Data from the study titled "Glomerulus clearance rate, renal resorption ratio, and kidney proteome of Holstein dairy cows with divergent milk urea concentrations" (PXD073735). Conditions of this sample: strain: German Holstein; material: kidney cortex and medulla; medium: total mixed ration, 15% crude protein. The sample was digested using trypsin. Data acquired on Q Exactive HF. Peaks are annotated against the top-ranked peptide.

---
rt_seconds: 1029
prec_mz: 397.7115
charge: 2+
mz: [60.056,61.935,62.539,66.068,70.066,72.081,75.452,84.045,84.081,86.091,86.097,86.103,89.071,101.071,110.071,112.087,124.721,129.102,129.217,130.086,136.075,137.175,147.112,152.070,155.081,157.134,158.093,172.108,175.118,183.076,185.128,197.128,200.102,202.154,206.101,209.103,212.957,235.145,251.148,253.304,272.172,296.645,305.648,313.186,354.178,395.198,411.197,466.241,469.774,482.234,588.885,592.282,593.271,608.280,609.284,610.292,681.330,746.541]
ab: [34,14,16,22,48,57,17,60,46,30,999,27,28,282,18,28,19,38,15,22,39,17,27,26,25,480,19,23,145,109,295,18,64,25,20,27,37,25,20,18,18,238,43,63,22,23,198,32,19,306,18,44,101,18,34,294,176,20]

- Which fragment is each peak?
  y1 = 175.12; y4 = 482.23; y5 = 610.29; y5²⁺ = 305.65; y6 = 681.33; b2 = 185.13; b3 = 313.19; y1-NH3 = 158.09; y5-H2O = 592.28; y5-NH3 = 593.27; y5-H2O²⁺ = 296.65; a2 = 157.13; int. AQ-CO = 172.11; int. AQ = 200.10; imm. Q-NH3 = 84.05; imm. L/I = 86.10; imm. Q = 101.07; imm. R-NH3 = 112.09; imm. Y = 136.08

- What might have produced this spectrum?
  LAQYSGR
Estimated probability: 0.90

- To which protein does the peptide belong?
  Histone H2B (H2BK1, F1N5F3), residues 77 to 83; the same sequence is also encoded elsewhere (other genes: 2).